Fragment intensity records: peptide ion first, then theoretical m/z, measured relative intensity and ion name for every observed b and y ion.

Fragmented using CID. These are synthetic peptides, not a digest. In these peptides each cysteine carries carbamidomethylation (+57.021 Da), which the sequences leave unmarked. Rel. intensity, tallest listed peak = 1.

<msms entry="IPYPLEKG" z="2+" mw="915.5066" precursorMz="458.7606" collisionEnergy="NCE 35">
<masses>204.134 211.144 272.160 353.692 374.207 402.219 421.245 446.261 543.314 584.344 706.377 713.387 803.430</masses>
<heights>0.020 0.070 0.020 0.180 0.070 1.000 0.010 0.040 0.360 0.020 0.200 0.070 0.170</heights>
<ann>"y2" "b2" "y5²⁺" "y6²⁺" "b3" "y7²⁺" "b7²⁺" "y4" "y5" "b5" "y6" "b6" "y7"</ann>
</msms>

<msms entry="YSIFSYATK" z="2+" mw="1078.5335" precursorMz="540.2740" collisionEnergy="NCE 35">
<masses>248.160 251.103 319.198 358.684 364.187 415.226 458.742 482.261 511.255 569.293 598.287 716.361 761.350 829.445 832.388 916.477 933.435</masses>
<heights>0.040 0.410 0.060 0.010 0.070 0.250 0.040 0.130 0.100 0.380 0.030 1.000 0.010 0.860 0.020 0.160 0.060</heights>
<ann>"y2" "b2" "y3" "y6²⁺" "b3" "y7²⁺" "y8²⁺" "y4" "b4" "y5" "b5" "y6" "b6" "y7" "b7" "y8" "b8"</ann>
</msms>

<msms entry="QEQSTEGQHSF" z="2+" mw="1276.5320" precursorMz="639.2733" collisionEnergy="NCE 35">
<masses>253.118 258.108 386.167 390.177 473.199 510.723 513.218 518.236 556.734 574.247 575.257 703.289 704.300 805.348 888.369 892.380 1020.438</masses>
<heights>0.050 0.100 0.075 0.250 0.025 0.150 0.050 0.050 0.300 0.025 1.000 0.050 0.425 0.300 0.025 0.475 0.175</heights>
<ann>"y2" "b2" "b3" "y3" "b4" "y9²⁺" "b9²⁺" "y4" "b10²⁺" "b5" "y5" "b6" "y6" "y7" "b8" "y8" "y9"</ann>
</msms>

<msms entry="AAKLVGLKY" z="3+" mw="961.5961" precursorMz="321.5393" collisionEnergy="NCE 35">
<masses>136.092 143.081 182.081 212.134 240.644 242.168 270.679 271.176 290.179 310.176 384.261 410.768 423.260 446.287 480.282 483.329 540.350</masses>
<heights>0.020 0.160 0.040 0.040 0.360 0.240 0.020 0.020 0.080 0.120 0.160 0.600 0.100 0.940 1.000 0.140 0.040</heights>
<ann>"b3²⁺" "b2" "y1" "y3²⁺" "y4²⁺" "b5²⁺" "b6²⁺" "b3" "y5²⁺" "y2" "b4" "y7²⁺" "y3" "y8²⁺" "y4" "b5" "b6"</ann>
</msms>

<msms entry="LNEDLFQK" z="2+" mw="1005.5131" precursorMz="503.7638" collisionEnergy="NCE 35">
<masses>147.113 228.134 268.166 275.171 357.177 390.200 422.240 447.222 472.204 535.324 585.288 650.351 732.356 779.393 860.415 893.436</masses>
<heights>0.064 0.295 0.026 0.077 0.218 0.077 0.385 0.295 0.282 0.256 0.244 0.423 0.077 1.000 0.141 0.295</heights>
<ann>"y1" "b2" "y4²⁺" "y2" "b3" "y6²⁺" "y3" "y7²⁺" "b4" "y4" "b5" "y5" "b6" "y6" "b7" "y7"</ann>
</msms>

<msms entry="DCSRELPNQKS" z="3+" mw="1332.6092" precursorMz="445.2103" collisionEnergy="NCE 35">
<masses>234.145 260.103 276.065 287.153 324.624 343.695 362.203 363.097 381.166 408.217 429.692 476.246 486.267 519.198 529.783 550.743 573.299 609.798 614.791 648.241 686.383 761.325</masses>
<heights>0.020 0.020 0.130 0.660 0.070 0.060 0.030 0.060 0.520 0.020 0.170 0.100 0.090 0.030 0.580 0.040 1.000 0.060 0.090 0.140 0.010 0.270</heights>
<ann>"y2" "b4²⁺" "b2" "y5²⁺" "b5²⁺" "y6²⁺" "y3" "b3" "b6²⁺" "y7²⁺" "b7²⁺" "y4" "y8²⁺" "b4" "y9²⁺" "b9²⁺" "y5" "y10²⁺" "b10²⁺" "b5" "y6" "b6"</ann>
</msms>